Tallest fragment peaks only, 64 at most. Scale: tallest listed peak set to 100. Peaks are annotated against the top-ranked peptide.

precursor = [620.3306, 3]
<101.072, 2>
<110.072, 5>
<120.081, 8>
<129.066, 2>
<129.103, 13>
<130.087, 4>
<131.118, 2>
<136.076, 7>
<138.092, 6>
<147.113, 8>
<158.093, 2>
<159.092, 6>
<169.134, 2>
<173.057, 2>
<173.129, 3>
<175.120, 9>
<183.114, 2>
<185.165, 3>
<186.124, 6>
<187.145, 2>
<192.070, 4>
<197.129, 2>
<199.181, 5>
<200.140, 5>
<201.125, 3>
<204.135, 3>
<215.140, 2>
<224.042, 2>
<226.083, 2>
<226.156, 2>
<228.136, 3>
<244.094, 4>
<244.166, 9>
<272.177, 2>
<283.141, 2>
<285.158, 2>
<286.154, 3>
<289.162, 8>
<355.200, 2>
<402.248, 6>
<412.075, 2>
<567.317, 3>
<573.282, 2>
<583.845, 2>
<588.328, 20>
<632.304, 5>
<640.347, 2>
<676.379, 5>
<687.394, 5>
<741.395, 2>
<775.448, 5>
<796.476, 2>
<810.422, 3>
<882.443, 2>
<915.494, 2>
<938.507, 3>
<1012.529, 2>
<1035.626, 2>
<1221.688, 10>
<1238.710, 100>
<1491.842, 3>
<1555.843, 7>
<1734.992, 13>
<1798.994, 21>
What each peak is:
ion	m/z
y5	588.328
y1	175.120
y3	289.162
immonium F	120.081
immonium W	159.092
y4	402.248
y6	687.394
y5-NH3^2	286.154
immonium Q	101.072
b6-H2O	640.347
b7-H2O	741.395
y1-NH3	158.093
Top hit: EFGKPVTIGDQVWIGGR 90%
PTMs: none
Monoisotopic mass: 1857.9737 Da
Error: -2.0 ppm
Measured neutral mass: 1857.970 Da

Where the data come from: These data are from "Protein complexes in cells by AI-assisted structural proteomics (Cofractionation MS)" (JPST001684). The specimen is from Bacillus subtilis subsp. subtilis str. 168. Experimental condition: strain: 168. The digestion used trypsin. MS instrument: Q Exactive.